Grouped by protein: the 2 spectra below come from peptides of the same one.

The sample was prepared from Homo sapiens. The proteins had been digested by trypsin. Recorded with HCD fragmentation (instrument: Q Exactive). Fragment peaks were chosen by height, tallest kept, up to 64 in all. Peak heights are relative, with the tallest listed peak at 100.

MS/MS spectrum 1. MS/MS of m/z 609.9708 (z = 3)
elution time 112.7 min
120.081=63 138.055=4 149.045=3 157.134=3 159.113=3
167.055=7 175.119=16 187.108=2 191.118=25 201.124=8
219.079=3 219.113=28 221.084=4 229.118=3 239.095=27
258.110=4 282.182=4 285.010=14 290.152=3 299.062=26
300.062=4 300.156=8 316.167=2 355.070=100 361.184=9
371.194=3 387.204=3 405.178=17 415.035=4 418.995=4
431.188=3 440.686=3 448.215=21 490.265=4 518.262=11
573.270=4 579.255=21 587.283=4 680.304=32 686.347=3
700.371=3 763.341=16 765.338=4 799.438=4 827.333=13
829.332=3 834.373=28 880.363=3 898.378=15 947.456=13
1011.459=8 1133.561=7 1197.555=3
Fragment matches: 175.12 [y1 +R]; 361.18 [y3 +GE]; 448.22 [y4 +S]; 579.26 [y5 +M]; 680.30 [y6 +T]; 827.33 [y7 +M(+15.99)]; 898.38 [y8 +A]; 1011.46 [y9 +L]; 1197.56 [y11 +SV]; 219.11 [b2 +FA]; 290.15 [b3 +A]; 405.18 [b4 +D]; 518.26 [b5 +I]; 431.19 [y4-NH3]; 763.34 [y7-CH4SO]; 834.37 [y8-CH4SO]; 880.36 [y8-H2O]; 440.69 [y8-H2O++]; 947.46 [y9-CH4SO]; 1133.56 [y11-CH4SO]; 700.37 [b7-H2O]; 799.44 [b8-H2O]; 191.12 [a2]; 490.27 [a5]; 159.11 [int(SV-CO)]; 187.11 [int(SV)]; 201.12 [int(IS)]; 219.08 [int(AM(+15.99))]; 229.12 [int(DI)]; 258.11 [int(AAD)]; 300.16 [int(ADI)]; 371.19 [int(AADI)]; 120.08 [imm F]
Rank 1: FAADIISVLAM(+15.99)TMSGER
P(correct): 99%

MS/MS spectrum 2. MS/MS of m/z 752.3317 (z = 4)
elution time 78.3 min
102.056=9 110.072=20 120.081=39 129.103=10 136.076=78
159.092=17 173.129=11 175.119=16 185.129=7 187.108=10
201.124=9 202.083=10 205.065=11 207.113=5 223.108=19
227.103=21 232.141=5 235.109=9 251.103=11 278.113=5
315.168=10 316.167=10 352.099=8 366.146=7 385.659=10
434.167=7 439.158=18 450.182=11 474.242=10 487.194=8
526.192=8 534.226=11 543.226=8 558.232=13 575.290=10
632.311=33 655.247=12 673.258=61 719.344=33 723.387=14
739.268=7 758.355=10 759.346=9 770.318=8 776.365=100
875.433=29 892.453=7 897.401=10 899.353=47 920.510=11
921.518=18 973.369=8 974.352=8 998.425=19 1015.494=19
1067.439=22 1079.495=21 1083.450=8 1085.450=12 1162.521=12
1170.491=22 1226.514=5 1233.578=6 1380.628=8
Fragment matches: 175.12 [y1 +R]; 474.24 [y4 +NNA]; 575.29 [y5 +T]; 632.31 [y6 +G]; 719.34 [y7 +S]; 776.37 [y8 +G]; 875.43 [y9 +V]; 1079.50 [y11 +GM(+15.99)]; 235.11 [b2 +FS]; 487.19 [b4 +HD]; 558.23 [b5 +A]; 673.26 [b6 +D]; 770.32 [b7 +P]; 385.66 [b7++]; 899.35 [b8 +E]; 450.18 [b8++]; 998.43 [b9 +V]; 1085.45 [b10 +S]; 543.23 [b10++]; 758.36 [y8-H2O]; 759.35 [y8-NH3]; 1015.49 [y11-CH4SO]; 1162.52 [y12-CH4SO]; 1380.63 [y14-CH4SO]; 655.25 [b6-H2O]; 1067.44 [b10-H2O]; 534.23 [b10-H2O++]; 207.11 [a2]; 173.13 [int(SI-CO)]; 187.11 [int(VS)]; 201.12 [int(SI)]; 202.08 [int(NS)]; 205.07 [int(M(+15.99)G)]; 223.11 [int(SY-CO)]; 227.10 [int(PE)]; 251.10 [int(SY)]; 278.11 [int(YN)]; 315.17 [int(NSI)]; 352.10 [int(M(+15.99)GM(+15.99))]; 366.15 [int(FAM(+15.99))]; 439.16 [int(HDAD)]; 102.06 [imm E]; 110.07 [imm H]; 120.08 [imm F]; 136.08 [imm Y]
Rank 1: FSHDADPEVSYNSIFAM(+15.99)GM(+15.99)VGSGTNNAR
P(correct): 99%

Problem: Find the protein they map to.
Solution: 26S proteasome non-ATPase regulatory subunit 2 (PSMD2, Q13200).

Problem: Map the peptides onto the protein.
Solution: FAADIISVLAMTMSGER (121-137), FSHDADPEVSYNSIFAMGMVGSGTNNAR (713-740).

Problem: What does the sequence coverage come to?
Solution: The peptides include 45 of the 908 residues of the protein (5%).